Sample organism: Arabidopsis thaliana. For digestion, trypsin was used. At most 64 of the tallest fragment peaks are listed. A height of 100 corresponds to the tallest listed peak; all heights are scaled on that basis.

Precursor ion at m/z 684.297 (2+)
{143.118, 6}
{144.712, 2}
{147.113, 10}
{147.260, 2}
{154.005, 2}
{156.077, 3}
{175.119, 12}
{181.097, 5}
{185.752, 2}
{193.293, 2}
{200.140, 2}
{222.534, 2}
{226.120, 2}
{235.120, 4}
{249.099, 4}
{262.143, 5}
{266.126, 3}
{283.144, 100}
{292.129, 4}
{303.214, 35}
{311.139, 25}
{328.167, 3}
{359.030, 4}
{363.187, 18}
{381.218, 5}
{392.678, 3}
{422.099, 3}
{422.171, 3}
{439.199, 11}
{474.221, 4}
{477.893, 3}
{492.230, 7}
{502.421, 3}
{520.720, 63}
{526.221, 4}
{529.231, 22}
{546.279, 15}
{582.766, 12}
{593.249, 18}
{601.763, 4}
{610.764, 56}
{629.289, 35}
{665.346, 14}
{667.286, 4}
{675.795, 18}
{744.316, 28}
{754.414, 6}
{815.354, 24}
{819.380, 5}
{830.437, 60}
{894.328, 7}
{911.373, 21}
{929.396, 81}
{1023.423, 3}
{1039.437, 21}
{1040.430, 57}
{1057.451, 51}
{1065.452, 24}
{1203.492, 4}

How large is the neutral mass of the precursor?
In daltons, 1366.579, from (m/z − 1.00728) × 2.

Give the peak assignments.
y1 +K 147.11
y2 +D 262.14
y3 +T 363.19
y4 +E 492.23
y5 +H 629.29
y6 +D 744.32
y7 +A 815.35
y8 +N 929.40
y9 +Q 1057.45
y9 2+ 529.23
y10 2+ +Y 610.76
b2 +FY 311.14
b3 +Q 439.20
y4-H2O 474.22
y9-H2O 1039.44
y9-NH3 1040.43
y9-NH3 2+ 520.72
y10-H2O 2+ 601.76
b3-NH3 422.17
a2 283.14
internal YQ 292.13

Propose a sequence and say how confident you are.
#1 FYQNADHETDK [very strong]